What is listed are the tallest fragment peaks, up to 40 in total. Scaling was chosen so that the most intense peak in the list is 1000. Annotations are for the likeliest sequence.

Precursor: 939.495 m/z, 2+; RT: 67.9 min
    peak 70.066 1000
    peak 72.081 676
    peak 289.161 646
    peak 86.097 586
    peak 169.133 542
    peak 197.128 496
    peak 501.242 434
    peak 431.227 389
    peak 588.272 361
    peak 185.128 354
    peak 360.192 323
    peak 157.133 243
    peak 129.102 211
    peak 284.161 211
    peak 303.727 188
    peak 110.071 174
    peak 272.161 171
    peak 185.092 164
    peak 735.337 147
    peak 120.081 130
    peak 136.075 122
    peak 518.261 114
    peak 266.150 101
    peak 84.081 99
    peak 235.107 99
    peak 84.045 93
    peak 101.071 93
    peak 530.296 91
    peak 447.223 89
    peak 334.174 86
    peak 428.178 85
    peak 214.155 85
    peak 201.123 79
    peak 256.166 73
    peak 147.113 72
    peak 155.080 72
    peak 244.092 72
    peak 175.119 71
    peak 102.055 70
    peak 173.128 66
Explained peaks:
y1	175.119
y2	289.161
y4	501.242
y5	588.272
y6	735.337
b2	185.128
b3	272.161
a2	157.133
internal-PV-CO	169.133
internal-LS-CO	173.128
internal-SP	185.092
internal-PV	197.128
internal-LS	201.123
internal-YA	235.107
internal-SPV-H2O	266.150
internal-SPV	284.161
internal-VYA	334.174
internal-PVY	360.192
internal-PVYA	431.227
internal-SPVY	447.223
internal-PVYAV	530.296
imm P	70.066
imm V	72.081
imm Q-NH3	84.045
imm L/I	86.097
imm Q	101.071
imm F	120.081
imm Y	136.075
First choice: ALSPVYAVQTLFSPDNR
P(correct): 90%
PTMs: none
Elemental formula: C85H132N22O26
Calculated mass: 1876.9683 Da
Share of listed intensity explained: 86%
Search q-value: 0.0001
Measured neutral mass: 1876.975 Da
Order taken from the database: A1-L2, P4-L11, P14-D15

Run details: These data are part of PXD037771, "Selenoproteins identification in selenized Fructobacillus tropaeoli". Sample: Fructobacillus tropaeoli. Conditions of this sample: strain: CRL 2034; material: cell-free extract; medium: MRSf; time: 24 h growth; extract: size-exclusion chromatography selenium peak fraction, trypsin digest. The protease used was trypsin. The mass spectrometer used was Q Exactive HF, with HCD as the fragmentation method.